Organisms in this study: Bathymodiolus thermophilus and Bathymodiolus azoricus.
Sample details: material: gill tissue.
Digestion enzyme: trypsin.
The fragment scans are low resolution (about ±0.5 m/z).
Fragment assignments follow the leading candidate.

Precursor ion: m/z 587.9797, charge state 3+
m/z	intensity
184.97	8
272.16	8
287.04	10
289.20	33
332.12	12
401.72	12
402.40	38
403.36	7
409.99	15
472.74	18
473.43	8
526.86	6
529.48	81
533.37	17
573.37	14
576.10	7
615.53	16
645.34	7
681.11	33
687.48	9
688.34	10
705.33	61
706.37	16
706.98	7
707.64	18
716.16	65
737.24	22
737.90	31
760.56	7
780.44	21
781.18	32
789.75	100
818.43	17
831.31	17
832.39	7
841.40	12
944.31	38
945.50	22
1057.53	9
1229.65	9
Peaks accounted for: 184.97 is b_2, 272.16 is y_2-17, 289.20 is y_2, 332.12 is b_3, 402.40 is y_3, 403.36 is y_3 13C, 409.99 is y_7(2+), 472.74 is b_9(2+), 529.48 is b_10(2+), 533.37 is y_4, 573.37 is y_5-17, 615.53 is b_12(2+), 645.34 is b_6, 681.11 is b_13(2+), 688.34 is y_6-17, 705.33 is y_6, 706.37 is y_6 13C, 706.98 is y_13-18(2+), 716.16 is y_13(2+), 737.24 is b_14(2+), 780.44 is y_14-18(2+), 789.75 is y_14(2+), 818.43 is y_7, 831.31 is b_8, 832.39 is b_8 13C, 944.31 is b_9, 945.50 is b_9 13C, 1057.53 is b_10, 1229.65 is b_12
Best match: ALFPESSVLIDGMLNR [99%]
PTMs: none; Theoretical neutral mass: 1760.9131 Da; Error: +2.4 ppm; Share of listed intensity explained: 83%; Residues the ladder does not order: A1-L2, P4-S6, S7-V8, D11-G12, N15-R16